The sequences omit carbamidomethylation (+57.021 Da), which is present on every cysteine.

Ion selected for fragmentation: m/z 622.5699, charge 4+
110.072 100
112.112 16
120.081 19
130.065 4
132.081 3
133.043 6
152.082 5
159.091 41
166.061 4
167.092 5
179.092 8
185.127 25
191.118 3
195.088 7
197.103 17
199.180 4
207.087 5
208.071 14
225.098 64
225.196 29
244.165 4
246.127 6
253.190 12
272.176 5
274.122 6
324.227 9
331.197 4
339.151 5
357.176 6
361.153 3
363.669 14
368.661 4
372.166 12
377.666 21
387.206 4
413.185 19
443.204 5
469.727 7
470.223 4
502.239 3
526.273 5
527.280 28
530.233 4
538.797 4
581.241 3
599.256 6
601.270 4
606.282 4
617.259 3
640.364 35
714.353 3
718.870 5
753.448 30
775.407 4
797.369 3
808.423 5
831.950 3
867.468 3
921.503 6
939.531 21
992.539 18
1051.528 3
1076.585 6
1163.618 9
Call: HFEENPAIISDLTGTSMWVLVK
Confidence in the match: 0.40
Observed mass: 2486.250 Da
Assigned peaks: H immonium 110.072; F immonium 120.081; W immonium 159.091; b6-18^2+ 368.661; b6^2+ 377.666; b7^2+ 413.185; b8^2+ 469.727; b9^2+ 526.273; y13^2+ 718.870; y14^2+ 775.407; y15^2+ 831.950; y16^2+ 867.468; b9 1051.528

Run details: The sample under study is from Homo sapiens. Protein digestion was performed with trypsin. Which instrument and fragmentation? Q Exactive and HCD.